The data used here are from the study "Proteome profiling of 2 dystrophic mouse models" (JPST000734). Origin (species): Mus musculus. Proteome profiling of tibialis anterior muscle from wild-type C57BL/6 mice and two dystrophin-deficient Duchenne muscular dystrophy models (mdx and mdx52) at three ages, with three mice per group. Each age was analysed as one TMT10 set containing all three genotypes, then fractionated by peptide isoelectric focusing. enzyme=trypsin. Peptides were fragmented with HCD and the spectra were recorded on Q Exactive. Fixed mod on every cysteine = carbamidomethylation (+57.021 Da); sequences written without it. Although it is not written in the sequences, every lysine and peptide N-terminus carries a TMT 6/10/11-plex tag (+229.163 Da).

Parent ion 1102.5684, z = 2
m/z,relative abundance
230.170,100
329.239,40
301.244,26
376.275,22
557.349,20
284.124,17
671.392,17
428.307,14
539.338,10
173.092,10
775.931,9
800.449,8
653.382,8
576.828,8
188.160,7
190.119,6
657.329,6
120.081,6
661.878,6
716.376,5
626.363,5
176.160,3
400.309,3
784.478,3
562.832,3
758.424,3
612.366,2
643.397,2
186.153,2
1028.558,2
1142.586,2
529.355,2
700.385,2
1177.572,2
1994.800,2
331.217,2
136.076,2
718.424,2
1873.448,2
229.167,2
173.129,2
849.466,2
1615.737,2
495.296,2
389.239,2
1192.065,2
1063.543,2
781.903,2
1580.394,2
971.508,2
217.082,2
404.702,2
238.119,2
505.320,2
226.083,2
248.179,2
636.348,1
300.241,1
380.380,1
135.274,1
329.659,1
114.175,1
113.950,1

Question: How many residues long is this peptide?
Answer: 14 residues.

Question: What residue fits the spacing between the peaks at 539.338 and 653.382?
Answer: The interval measures 114.044 and matches asparagine (N), residue mass 114.043.

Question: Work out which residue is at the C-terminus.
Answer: K, lysine.

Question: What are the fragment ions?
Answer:
  120.08 imm(F)
  136.08 imm(Y)
  230.17 whole tag
  301.24 a1
  329.24 b1
  376.28 y1
  400.31 a2
  428.31 b2
  529.36 a3
  539.34 y2
  557.35 b3
  636.35 y3-NH3
  643.40 a4
  653.38 y3
  671.39 b4
  784.48 b5
  800.45 y4
  1142.59 b8
  1177.57 y7

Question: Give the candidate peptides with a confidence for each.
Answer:
- VVENLQDDFDFNYK (0.99)

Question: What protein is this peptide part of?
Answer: Signal transducer and activator of transcription 3 (Stat3, P42227), residues 164 to 177.

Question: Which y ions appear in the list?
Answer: y1, y2, y3, y4 and y7.

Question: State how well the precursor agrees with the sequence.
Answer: The computed m/z is 1102.5674; the error is therefore +0.9 ppm.

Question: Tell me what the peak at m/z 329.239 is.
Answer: For m/z 329.239, the assignment is b1: the first residue (V), charge 1+.